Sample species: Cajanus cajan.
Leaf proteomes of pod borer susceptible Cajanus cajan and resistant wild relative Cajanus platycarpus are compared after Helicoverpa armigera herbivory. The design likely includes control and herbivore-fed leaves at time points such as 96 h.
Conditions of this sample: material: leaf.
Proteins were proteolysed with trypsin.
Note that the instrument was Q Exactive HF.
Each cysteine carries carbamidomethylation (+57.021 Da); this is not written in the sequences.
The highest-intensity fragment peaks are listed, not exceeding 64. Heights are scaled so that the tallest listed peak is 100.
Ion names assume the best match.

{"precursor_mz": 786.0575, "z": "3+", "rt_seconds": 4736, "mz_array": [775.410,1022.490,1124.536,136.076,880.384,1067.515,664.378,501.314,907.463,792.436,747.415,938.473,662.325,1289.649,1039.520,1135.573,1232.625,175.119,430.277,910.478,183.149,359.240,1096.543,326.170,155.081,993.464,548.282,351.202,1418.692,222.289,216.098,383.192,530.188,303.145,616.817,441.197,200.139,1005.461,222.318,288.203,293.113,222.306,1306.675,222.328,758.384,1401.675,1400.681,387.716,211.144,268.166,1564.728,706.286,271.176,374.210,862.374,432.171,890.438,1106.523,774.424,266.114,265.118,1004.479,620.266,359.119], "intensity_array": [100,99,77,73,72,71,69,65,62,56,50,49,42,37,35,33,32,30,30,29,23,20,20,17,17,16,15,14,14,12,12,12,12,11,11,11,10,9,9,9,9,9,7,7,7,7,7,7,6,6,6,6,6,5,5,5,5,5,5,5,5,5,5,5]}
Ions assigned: {"Y immonium": 136.076, "GP internal": 155.081, "y1": 175.119, "PL-CO internal": 183.149, "PL internal": 211.144, "YE-CO internal": 265.118, "GPL internal": 268.166, "y2-NH3": 271.176, "y2": 288.203, "YE internal": 293.113, "b2-NH3": 303.145, "PLD internal": 326.170, "DDQ internal": 359.119, "y3": 359.240, "GPLD internal": 383.192, "y4": 430.277, "PLDD internal": 441.197, "y5": 501.314, "b4": 548.282, "y11²⁺": 616.817, "b5": 662.325, "y6": 664.378, "a6": 747.415, "b6-NH3": 758.384, "b6": 775.410, "y7": 792.436, "y8-NH3": 890.438, "y8": 907.463, "a7": 910.478, "b7": 938.473, "y9-H2O": 1004.479, "y9-NH3": 1005.461, "y9": 1022.490, "a8": 1039.520, "b8": 1067.515, "a9": 1096.543, "b9-H2O": 1106.523, "b9": 1124.536, "y10": 1135.573, "y11": 1232.625, "y12": 1289.649, "y13-H2O": 1400.681, "y13-NH3": 1401.675, "y13": 1418.692, "b13": 1564.728}
Top hit: YRVENLYEGPLDDQYAAAIR, 99%
Chemical formula: C105H158N28O34
Monoisotopic mass: 2355.1495 Da
Mass error: +0.5 ppm
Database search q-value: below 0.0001
Protein: Elongation factor 2 (KK1_029179, A0A151S2W2)
Location: 337-356
Observed mass: 2355.151 Da
Stretches of unproven order: Y1-E4